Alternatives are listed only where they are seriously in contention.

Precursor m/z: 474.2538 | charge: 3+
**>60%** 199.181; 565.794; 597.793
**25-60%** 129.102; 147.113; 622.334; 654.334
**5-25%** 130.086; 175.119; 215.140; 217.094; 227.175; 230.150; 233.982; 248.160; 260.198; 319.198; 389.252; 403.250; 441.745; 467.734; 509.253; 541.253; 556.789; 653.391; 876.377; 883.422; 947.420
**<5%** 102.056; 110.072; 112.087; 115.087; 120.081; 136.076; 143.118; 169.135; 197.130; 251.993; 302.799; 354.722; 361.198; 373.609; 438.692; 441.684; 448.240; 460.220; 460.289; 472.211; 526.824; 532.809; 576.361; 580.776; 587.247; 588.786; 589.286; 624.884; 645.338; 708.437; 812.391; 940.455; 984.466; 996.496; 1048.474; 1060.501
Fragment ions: 102.056 = imm. E, 112.087 = imm. R-NH3, 129.102 = y1-H2O+, 130.086 = y1-NH3+, 147.113 = y1+, 199.181 = a2+, 227.175 = b2+, 230.150 = y2-H2O+, 248.160 = y2+, 319.198 = y3+, 448.240 = y4+, 467.734 = y8++, 509.253 = y9-CH4SO++, 541.253 = y9++, 565.794 = y10-CH4SO++, 588.786 = y10-H2O++, 589.286 = y10-H2O++ 13C, 597.793 = y10++, 622.334 = y11-CH4SO++, 654.334 = y11++
Proposed sequence: LLLM(+15.99)SRNEEATK
Posterior probability: 99%
Runners-up: none found
Mods: oxidation on M4 | Error: +0.3 ppm | Matched intensity: 70% | Cleavages seen: 8 of 11 | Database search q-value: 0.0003 | From protein: RNA-binding protein FXR2 (Fxr2, Q9WVR4) | Taxon: Mus musculus | Order taken from the database: S5-E8

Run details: Sample organism: Mus musculus. The study asks which proteins bind ARAF in NRAS-mutated mouse melanoma cells. Endogenous ARAF was immunoprecipitated from ARAF-only cells (BRAF and CRAF double knockout, 5 replicates) and from control cells with shRNA knockdown of ARAF (4 replicates). The immune complexes were compared by label-free quantitative LC-MS/MS. The digesting enzyme was trypsin. Spectra were recorded on Q Exactive HF-X using HCD fragmentation.